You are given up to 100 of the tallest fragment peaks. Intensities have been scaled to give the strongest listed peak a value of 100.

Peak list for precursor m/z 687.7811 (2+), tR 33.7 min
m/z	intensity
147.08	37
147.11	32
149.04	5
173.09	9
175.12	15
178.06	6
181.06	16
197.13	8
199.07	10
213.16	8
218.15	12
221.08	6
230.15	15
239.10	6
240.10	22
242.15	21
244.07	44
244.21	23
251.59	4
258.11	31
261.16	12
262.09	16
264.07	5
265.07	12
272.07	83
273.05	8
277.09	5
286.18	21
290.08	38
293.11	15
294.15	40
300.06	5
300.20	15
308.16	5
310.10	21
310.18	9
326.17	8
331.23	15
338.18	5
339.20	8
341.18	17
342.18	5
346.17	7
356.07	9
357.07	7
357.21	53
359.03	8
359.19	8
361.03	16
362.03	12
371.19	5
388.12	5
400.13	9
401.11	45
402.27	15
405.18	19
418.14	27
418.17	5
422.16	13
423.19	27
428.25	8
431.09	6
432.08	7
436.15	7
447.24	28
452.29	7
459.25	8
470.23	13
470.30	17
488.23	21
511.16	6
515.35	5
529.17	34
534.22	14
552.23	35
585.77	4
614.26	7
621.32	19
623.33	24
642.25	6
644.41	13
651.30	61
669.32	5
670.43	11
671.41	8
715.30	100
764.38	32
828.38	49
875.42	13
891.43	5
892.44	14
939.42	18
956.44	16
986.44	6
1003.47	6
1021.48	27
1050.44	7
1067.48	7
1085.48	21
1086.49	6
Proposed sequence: EC(+57.02)EQIYEEM(+15.99)K
Estimated confidence: secure, 99%
PTMs: carbamidomethylation on C2 and oxidation on M9; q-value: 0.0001; Source protein: COP9 signalosome complex subunit 3, putative (EHI_103560, C4LVK0); Residues: 362-371; Observed mass: 1373.548 Da
Assignments: y1 at 147.11, y2-CH4SO at 230.15, a2 at 262.09, b2-H2O at 272.07, b2 at 290.08, y2 at 294.15, y3-CH4SO at 359.19, EQI internal at 371.19, C(+57.02)EQ-H2O internal at 400.13, b3-H2O at 401.11, y3-H2O at 405.18, C(+57.02)EQ internal at 418.14, YEE internal at 422.16, y3 at 423.19, y4-CH4SO at 488.23, b4-H2O at 529.17, y4-H2O at 534.22, y4 at 552.23, y9-H2O++ at 614.26, b5-H2O at 642.25, y5-CH4SO at 651.30, y5 at 715.30, y6-CH4SO at 764.38, y6 at 828.38, y7-CH4SO at 892.44, y7-NH3 at 939.42, y7 at 956.44, y8-CH4SO at 1021.48, y8-H2O at 1067.48, y8 at 1085.48

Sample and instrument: organism=Entamoeba histolytica HM-1:IMSS. The sample: strain: HM-1:IMSS; material: trophozoites; genotype: empty vector (pEhEx-HA mock); treatment: DSP crosslinking; medium: BIS medium; extract: anti-HA co-immunoprecipitation eluate. The proteins were cleaved with trypsin. Instrument of acquisition: Orbitrap Fusion Lumos.